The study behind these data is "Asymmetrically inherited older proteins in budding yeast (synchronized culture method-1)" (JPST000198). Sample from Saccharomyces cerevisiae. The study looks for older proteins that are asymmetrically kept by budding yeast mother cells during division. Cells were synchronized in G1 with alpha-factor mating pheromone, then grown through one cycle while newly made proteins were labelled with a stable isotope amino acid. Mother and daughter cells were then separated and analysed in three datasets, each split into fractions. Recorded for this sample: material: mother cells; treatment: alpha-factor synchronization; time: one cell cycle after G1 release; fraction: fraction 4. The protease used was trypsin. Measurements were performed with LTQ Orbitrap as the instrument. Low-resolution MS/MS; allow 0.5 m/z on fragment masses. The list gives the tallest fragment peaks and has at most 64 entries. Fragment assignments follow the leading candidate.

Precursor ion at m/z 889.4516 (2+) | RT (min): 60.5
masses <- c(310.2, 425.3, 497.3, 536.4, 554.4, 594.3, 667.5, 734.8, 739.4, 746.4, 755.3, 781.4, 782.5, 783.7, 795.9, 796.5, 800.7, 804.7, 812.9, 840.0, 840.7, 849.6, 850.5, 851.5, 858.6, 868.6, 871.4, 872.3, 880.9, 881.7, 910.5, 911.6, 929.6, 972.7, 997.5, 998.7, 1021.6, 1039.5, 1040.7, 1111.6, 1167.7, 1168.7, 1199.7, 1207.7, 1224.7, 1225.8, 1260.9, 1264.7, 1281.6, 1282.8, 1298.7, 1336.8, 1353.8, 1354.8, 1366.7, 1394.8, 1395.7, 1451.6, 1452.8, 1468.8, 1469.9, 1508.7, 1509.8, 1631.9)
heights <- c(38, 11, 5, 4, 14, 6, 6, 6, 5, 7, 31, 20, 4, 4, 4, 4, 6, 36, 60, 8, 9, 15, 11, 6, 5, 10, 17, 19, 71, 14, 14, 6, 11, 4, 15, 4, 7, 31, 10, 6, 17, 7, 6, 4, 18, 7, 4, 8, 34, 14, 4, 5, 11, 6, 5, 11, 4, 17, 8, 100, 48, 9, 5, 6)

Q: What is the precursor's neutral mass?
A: 1776.889 Da, where the mass equals 2 times (m/z − 1.00728).

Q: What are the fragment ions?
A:
310.2 y2 +YK
425.3 y3 +D
554.4 y4 +E
667.5 y5 +I
781.4 y6 +N
910.5 y7 +E
1039.5 y8 +E
1167.7 y9 +K
1281.6 y10 +N
1394.8 y11 +L
1508.7 y12 +N
755.3 y12^2+
804.7 y13^2+ +V
840.0 y14^2+ +A
497.3 b5
739.4 b7 +NK
868.6 b8 +E
997.5 b9 +E
1111.6 b10 +N
1224.7 b11 +I
1353.8 b12 +E
1468.8 b13 +D
1631.9 b14 +Y
536.4 y4-H2O
1021.6 y8-H2O
1264.7 y10-NH3
594.3 b6-NH3
1207.7 b11-NH3
1336.8 b12-NH3
880.9 parent-H2O^2+
782.5 y6 13C
911.6 y7 13C
1040.7 y8 13C
1168.7 y9 13C
1225.8 b11 13C
1282.8 y10 13C
1354.8 b12 13C
1395.7 y11 13C
1469.9 b13 13C
1509.8 y12 13C

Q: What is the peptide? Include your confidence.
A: VAVNLNKEENIEDYK
Estimated probability: 0.99

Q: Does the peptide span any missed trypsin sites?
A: 1, namely after K7.

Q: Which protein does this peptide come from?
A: Nucleolar complex protein 2 (NOC2, P39744), residues 208 to 222.

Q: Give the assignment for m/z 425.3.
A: m/z 425.3 represents y3, namely the last 3 residues (DYK), charge 1+.